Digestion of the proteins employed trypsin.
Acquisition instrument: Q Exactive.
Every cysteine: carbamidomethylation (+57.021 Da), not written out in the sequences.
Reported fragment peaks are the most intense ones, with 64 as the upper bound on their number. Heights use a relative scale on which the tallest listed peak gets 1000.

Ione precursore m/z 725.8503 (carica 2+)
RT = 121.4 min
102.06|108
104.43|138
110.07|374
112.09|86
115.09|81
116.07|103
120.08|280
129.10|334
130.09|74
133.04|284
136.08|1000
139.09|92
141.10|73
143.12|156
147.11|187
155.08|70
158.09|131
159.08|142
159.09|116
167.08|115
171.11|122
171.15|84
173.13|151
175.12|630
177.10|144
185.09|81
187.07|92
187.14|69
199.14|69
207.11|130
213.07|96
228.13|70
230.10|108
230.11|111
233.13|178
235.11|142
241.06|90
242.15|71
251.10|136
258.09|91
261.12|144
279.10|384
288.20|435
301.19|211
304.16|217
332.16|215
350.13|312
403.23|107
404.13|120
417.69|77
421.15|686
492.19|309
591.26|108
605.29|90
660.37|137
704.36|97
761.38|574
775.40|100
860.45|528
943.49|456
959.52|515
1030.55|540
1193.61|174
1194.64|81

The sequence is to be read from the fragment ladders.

Precursor record: m/z 725.8503 | charge 2+ | neutral mass 1449.686 Da.

y series, read from the C-terminus, starting from water plus a proton (19.018):
y1 175.12: +156.10 = R
y2 304.16: +129.04 = E
y? 605.29: +301.13 = residues not identified by this step
y? 704.36: +99.07 = V
y? 761.38: +57.02 = G
y? 860.45: +99.07 = V
y? 959.52: +99.07 = V
y? 1030.55: +71.03 = A
y? 1193.61: +163.06 = Y
Step from the final y ion to the whole peptide (MH+): 257.08 = a gap consistent with C(+57.02) + P, or E + Q

The b series is read from the N-terminus and starts from a proton (1.007):
b2 258.09: +257.08 = a gap consistent with C(+57.02) + P, or E + Q
b3 421.15: +163.06 = Y
b4 492.19: +71.04 = A
b5 591.26: +99.07 = V

These singly charged ions give only part of the sequence: (257.08 Da)YAVVGV(301.13 Da)ER.

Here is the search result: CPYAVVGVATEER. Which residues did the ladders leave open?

C[Carbamidomethyl]P weighs 257.083, for the gap of 257.08.
ATE weighs 301.127, for the gap of 301.13.
The whole peptide comes to 1449.692 Da, against 1449.686 measured.

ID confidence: 0.99
Peak annotations:
m/z 102.06: Imm-E
m/z 112.09: Imm-R-NH3
m/z 133.04: a1
m/z 136.08: Imm-Y
m/z 143.12: int. AV-CO
m/z 158.09: y1-NH3
m/z 171.11: int. AV
m/z 171.15: int. VV-CO
m/z 175.12: y1
m/z 199.14: int. VV
m/z 207.11: int. YA-CO
m/z 228.13: int. GVA
m/z 230.10: a2
m/z 233.13: int. PY-CO
m/z 235.11: int. YA
m/z 258.09: b2
m/z 261.12: int. PY
m/z 304.16: y2
m/z 332.16: int. PYA
m/z 421.15: b3
m/z 492.19: b4
m/z 591.26: b5
m/z 605.29: y5
m/z 704.36: y6
m/z 761.38: y7
m/z 860.45: y8
m/z 959.52: y9
m/z 1030.55: y10
m/z 1193.61: y11
Looks chimeric with: YDAASPADSAVDLR [z=2] - b2 279.10, y2 288.20, b3 350.13, y3 403.23, y6 660.37, y7 775.40, y9 943.49